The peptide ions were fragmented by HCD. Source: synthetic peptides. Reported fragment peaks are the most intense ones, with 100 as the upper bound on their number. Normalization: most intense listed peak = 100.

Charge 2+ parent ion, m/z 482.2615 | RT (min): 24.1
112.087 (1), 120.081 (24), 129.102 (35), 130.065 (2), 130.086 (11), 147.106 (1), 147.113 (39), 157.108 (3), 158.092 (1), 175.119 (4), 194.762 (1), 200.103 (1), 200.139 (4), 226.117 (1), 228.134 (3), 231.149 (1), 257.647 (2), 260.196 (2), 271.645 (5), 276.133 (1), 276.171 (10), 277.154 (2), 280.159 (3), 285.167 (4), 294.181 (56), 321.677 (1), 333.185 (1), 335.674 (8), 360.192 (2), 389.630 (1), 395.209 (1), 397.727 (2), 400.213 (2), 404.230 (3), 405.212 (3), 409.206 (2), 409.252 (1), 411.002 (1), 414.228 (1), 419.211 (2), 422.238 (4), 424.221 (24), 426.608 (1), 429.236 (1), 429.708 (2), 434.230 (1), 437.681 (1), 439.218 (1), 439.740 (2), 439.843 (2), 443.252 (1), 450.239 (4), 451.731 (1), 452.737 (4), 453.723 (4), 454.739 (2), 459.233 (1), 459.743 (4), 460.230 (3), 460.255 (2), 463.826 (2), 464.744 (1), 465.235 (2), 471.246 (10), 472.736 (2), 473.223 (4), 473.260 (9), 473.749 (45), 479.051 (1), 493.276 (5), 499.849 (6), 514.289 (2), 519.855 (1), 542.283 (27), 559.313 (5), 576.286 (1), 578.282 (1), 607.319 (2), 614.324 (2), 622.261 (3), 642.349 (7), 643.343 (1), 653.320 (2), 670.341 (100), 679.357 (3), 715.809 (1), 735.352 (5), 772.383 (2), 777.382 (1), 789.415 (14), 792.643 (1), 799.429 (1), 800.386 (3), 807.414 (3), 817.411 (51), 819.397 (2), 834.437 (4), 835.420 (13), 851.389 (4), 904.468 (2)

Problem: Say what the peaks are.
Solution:
b5	670.34
y2	294.18
b6	817.41
parent-NH3 2+	473.75
y1	147.11
y1-H2O	129.10
b4	542.28
immonium F	120.08
a6	789.42
y1-NH3	130.09
y2-H2O	276.17
b3	471.25
parent-H2O 2+	473.26
b5 2+	335.67
a5	642.35
b4 2+	271.65
y4	493.28
b2	285.17
y3	422.24
y5	679.36
y3-H2O	404.23
y3-NH3	405.21
b6-NH3	800.39
y6	807.41
b5-NH3	653.32
a4	514.29
y2-NH3	277.15
b6 2+	409.21
a3	443.25
int AQ	200.10
immonium R-NH3	112.09
int QF	276.13

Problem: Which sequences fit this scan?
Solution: {"RQWAQFK": 0.99}

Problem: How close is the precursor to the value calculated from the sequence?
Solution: -0.2 ppm, based on a calculated m/z of 482.2616.

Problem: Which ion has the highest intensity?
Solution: m/z 670.341 = b5; the first 5 residues (RQWAQ), charge 1+.

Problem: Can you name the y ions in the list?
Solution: y1, y2, y3, y4, y5 and y6.

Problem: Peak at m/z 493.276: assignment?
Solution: Peak m/z 493.276 -> y4: the last 4 residues (AQFK), charge 1+.